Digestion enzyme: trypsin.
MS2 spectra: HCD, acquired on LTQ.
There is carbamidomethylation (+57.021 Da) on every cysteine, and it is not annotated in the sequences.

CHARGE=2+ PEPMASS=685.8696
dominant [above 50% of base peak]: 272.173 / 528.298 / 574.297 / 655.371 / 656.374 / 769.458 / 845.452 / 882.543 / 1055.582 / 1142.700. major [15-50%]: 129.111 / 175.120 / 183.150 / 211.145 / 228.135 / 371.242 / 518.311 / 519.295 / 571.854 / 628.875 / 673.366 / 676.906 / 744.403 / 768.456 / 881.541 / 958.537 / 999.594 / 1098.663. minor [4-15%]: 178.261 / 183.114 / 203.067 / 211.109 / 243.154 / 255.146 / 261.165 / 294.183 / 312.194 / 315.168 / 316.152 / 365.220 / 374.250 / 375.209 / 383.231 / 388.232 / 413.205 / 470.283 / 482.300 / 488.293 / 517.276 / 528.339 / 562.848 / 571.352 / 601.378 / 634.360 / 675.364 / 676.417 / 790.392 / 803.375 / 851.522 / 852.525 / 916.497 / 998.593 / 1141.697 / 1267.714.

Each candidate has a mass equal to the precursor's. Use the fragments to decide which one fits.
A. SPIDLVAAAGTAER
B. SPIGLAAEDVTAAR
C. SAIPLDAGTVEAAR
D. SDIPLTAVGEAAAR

It is D, SDIPLTAVGEAAAR. Looking at matched b and y ions, we get 4 for A, 1 for B, 2 for C and 13 for D.

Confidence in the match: 99%
Fragment ions: 175.120 [y1], 388.232 [y4], 517.276 [y5], 574.297 [y6], 673.366 [y7], 744.403 [y8], 845.452 [y9], 958.537 [y10], 1055.582 [y11], 528.298 [y11++], 203.067 [b2], 316.152 [b3], 413.205 [b4], 519.295 [y11-H2O++], 228.135 [int AVG], 294.183 [int PLT-H2O], 312.194 [int PLT], 383.231 [int PLTA], 482.300 [int PLTAV]